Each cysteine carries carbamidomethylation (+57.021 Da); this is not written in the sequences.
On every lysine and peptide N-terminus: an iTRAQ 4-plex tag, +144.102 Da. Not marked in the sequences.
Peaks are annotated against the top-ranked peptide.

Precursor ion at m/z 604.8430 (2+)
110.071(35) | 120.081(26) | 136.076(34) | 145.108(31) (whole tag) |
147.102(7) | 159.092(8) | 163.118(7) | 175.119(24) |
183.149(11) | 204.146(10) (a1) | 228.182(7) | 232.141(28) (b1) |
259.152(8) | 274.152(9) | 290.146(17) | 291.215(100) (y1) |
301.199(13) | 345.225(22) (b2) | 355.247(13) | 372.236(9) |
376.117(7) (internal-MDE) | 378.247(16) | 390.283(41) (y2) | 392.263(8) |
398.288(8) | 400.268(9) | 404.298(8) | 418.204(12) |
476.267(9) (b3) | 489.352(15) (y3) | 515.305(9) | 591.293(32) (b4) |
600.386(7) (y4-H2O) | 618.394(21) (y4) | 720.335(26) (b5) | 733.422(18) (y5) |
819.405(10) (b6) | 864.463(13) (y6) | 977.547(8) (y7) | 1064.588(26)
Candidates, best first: {"SLMDEVVK": "99%"}
Theoretical neutral mass: 1207.6726 Da
Precursor error: -0.9 ppm
Share of listed intensity explained: 55%
Bond coverage: 7 of 7
From protein: Phosphoglycerate kinase 1 (Pgk1, P09411)
Residues: 354-361
Organism: Mus musculus
Measured neutral mass: 1207.671 Da
Stretches of unproven order: none

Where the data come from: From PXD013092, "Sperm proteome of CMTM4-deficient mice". The sample was obtained from Mus musculus. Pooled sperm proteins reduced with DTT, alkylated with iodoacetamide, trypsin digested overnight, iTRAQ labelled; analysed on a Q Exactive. The protease used was trypsin. Spectra were acquired on Q Exactive.